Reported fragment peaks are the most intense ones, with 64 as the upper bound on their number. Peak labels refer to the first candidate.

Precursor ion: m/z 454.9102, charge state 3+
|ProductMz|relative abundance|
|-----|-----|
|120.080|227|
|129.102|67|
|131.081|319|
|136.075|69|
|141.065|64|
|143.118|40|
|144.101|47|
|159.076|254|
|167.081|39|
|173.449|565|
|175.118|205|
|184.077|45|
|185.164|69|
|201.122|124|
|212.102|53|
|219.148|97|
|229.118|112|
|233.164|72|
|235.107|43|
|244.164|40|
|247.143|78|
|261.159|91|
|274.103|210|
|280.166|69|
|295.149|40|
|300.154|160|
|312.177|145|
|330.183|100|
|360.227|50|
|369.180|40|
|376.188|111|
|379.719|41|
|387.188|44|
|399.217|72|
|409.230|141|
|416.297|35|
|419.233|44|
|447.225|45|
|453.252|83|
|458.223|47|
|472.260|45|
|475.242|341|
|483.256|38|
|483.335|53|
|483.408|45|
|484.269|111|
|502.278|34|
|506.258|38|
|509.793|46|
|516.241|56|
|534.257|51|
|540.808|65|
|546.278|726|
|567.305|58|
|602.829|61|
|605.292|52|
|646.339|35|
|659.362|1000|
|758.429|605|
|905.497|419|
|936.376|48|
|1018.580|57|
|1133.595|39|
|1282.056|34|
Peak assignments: y(1)+ 175.12, y(2)+ 312.18, y(3)+ 475.24, y(4)+ 546.28, y(5)+ 659.36, y(5)++ 330.18, y(6)+ 758.43, y(6)++ 379.72, y(7)+ 905.50, y(7)++ 453.25, y(8)+ 1018.58, y(8)++ 509.79, y(9)++ 567.31, y(10)++ 602.83, y(11)++ 646.34, b(2)+ 159.08, b(5)+ 458.22, b(6)+ 605.29, y(2)-NH3+ 295.15, b(2)-H2O+ 141.07, b(3)-H2O+ 212.10, a(2)+ 131.08, int. DL-CO 201.12, int. FV-CO 219.15, int. DL 229.12, int. LF-CO 233.16, int. AY 235.11, int. FV 247.14, int. LF 261.16, int. SAD 274.10, int. ADL 300.15, int. LFV 360.23, int. DLF 376.19, int. SADL 387.19, int. ADLF 447.23, immonium F 120.08, immonium Y 136.08
Possible identities:
1) ASADLFVLAYHR [99%]
Intensity explained: 76% | Bonds covered: 11 of 11 | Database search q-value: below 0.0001 | Protein's organism: [Clostridium] asparagiforme | Order taken from the database: none

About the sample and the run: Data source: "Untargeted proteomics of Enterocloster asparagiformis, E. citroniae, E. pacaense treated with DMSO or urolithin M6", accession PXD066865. Recorded for this sample: material: cell lysate; treatment: vehicle (DMSO); time: 4 h. Proteins were digested with trypsin. The data come from Orbitrap Fusion.